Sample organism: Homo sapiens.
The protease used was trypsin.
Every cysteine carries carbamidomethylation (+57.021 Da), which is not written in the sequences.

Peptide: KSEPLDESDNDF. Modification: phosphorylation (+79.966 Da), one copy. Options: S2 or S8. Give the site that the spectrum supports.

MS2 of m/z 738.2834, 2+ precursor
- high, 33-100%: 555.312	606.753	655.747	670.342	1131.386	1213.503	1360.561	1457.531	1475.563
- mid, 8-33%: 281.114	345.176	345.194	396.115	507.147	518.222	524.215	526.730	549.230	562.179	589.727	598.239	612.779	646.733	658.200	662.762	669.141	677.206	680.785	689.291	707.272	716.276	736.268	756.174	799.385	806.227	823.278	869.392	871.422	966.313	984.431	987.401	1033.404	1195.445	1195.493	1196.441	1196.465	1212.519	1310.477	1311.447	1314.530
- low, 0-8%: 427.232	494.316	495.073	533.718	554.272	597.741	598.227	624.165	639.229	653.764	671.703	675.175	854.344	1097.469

Site assignment: S8 (KSEPLDES(ph)DNDF). Fits S8, not S2: b5 at 555.312, b6 at 670.342 and y9 at 1131.386.

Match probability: 0.99
Fragment assignments: 281.114 -> y2, 345.176 -> b3, 549.230 -> b10-H3PO4++, 555.312 -> b5, 589.727 -> b10-NH3++, 598.227 -> b10++, 606.753 -> b11-H3PO4++, 646.733 -> b11-H2O++, 655.747 -> b11++, 670.342 -> b6, 689.291 -> p-H3PO4++, 799.385 -> b7, 806.227 -> y6, 823.278 -> y7-H3PO4, 1033.404 -> y9-H3PO4, 1097.469 -> b10-H3PO4, 1131.386 -> y9, 1195.445 -> b10, 1196.441 -> b10 iso1, 1212.519 -> b11-H3PO4, 1310.477 -> b11, 1475.563 -> p